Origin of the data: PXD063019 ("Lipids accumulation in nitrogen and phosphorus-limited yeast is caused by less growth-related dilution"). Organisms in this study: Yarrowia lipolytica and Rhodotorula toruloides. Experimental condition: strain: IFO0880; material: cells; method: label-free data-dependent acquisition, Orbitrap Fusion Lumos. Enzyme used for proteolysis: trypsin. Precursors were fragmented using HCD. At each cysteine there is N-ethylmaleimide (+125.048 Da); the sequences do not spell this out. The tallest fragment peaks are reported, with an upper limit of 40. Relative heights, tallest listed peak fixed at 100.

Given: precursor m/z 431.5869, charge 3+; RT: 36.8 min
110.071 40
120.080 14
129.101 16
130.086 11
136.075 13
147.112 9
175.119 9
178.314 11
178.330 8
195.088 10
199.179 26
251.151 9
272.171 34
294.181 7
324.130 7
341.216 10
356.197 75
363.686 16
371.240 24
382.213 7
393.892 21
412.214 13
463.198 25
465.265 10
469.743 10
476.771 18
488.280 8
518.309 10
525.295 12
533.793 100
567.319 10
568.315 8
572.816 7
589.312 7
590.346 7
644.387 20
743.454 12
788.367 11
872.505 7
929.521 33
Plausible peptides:
1. LLHGEVFRPPK: 99%
Modified residues: none; Elemental formula: C61H97N17O14; Precursor error: -0.9 ppm; Intensity explained: 65%; Bonds covered: 9 of 10; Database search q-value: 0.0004; Observed mass: 1291.739 Da; Order not fixed by the main ion series: F7-R8
Fragment assignments:
* 147.112 = y1
* 341.216 = y3
* 644.387 = y5
* 743.454 = y6
* 872.505 = y7
* 929.521 = y8
* 465.265 = y8 2+
* 533.793 = y9 2+
* 356.197 = y9 3+
* 393.892 = y10 3+
* 476.771 = b8 2+
* 525.295 = b9 2+
* 129.101 = y1-H2O
* 130.086 = y1-NH3
* 199.179 = a2
* 195.088 = internal-HG
* 251.151 = internal-LH
* 324.130 = internal-HGE
* 110.071 = imm(H)
* 120.080 = imm(F)